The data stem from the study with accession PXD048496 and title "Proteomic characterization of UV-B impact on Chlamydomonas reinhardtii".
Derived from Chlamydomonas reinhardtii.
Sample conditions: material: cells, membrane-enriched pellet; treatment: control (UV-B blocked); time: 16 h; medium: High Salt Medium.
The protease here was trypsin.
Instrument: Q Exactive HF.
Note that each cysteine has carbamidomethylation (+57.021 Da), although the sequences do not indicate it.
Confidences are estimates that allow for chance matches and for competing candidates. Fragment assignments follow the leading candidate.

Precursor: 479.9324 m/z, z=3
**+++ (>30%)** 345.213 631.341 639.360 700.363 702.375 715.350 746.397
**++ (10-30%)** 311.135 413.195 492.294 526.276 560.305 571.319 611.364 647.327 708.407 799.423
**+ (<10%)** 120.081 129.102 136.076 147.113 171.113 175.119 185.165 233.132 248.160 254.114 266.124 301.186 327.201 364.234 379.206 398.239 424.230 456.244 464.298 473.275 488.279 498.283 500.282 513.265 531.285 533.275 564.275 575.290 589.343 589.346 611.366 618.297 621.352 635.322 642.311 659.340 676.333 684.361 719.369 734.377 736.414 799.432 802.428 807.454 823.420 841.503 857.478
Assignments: 147.113 y1+ | 248.160 y2+ | 345.213 y3+ | 473.275 y4+ | 560.305 y5+ | 631.341 y6+ | 702.375 y7+ | 799.432 y8+ | 364.234 b3+ | 492.294 b5+ | 639.360 b6+ | 736.414 b7+ | 807.454 b8+ | 129.102 y1-H2O+ | 327.201 y3-H2O+ | 456.244 y4-NH3+ | 684.361 y7-H2O+ | 621.352 b6-H2O+ | 464.298 a5+ | 611.366 a6+ | 266.124 internal HGA | 379.206 internal LHGA | 413.195 internal HGAF | 120.081 imm. F
First choice: LLHGAFPAASQPTK, probability 99%
Modifications: none | Formula: C66H104N18O18 | Precursor error: -1.5 ppm | Share of listed intensity explained: 46% | Bond coverage: 10 of 13